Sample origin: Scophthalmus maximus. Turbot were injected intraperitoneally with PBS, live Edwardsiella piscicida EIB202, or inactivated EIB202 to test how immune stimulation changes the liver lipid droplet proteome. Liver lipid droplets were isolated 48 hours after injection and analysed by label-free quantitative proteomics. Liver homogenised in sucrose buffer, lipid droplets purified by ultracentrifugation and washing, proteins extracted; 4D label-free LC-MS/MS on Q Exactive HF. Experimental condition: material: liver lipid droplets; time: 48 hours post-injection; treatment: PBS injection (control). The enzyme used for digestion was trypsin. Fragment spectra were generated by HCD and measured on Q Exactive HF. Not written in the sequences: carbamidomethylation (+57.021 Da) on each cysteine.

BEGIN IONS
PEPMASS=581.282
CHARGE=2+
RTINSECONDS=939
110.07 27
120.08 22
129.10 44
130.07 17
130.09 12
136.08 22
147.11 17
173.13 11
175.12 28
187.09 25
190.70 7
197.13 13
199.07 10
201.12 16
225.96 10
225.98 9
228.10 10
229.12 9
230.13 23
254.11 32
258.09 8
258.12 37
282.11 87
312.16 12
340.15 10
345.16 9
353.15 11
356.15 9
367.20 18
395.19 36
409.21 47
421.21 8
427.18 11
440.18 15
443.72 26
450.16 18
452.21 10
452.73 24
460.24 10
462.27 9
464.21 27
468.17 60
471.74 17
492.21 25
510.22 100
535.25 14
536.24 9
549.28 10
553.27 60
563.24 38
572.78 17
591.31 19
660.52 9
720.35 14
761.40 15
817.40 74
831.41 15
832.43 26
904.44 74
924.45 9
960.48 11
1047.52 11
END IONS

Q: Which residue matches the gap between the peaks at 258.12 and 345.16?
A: gap=87.04; residue=serine (S); residue mass=87.03

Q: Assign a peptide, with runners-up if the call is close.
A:
* AWSPEESTVR (prob. 99%)

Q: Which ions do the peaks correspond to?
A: 175.12 [y1], 230.13 [a2], 258.12 [b2], 345.16 [b3], 409.21 [y7(2+)], 443.72 [y8-18(2+)], 452.73 [y8(2+)], 462.27 [y4], 591.31 [y5], 720.35 [y6], 817.40 [y7], 904.44 [y8]

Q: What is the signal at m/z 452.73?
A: The ion y8(2+) accounts for m/z 452.73: the last 8 residues (SPEESTVR), charge 2+.

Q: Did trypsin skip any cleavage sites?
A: There are none.

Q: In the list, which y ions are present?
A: y1, y4, y5, y6, y7 and y8.

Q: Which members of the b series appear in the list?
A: b2 and b3.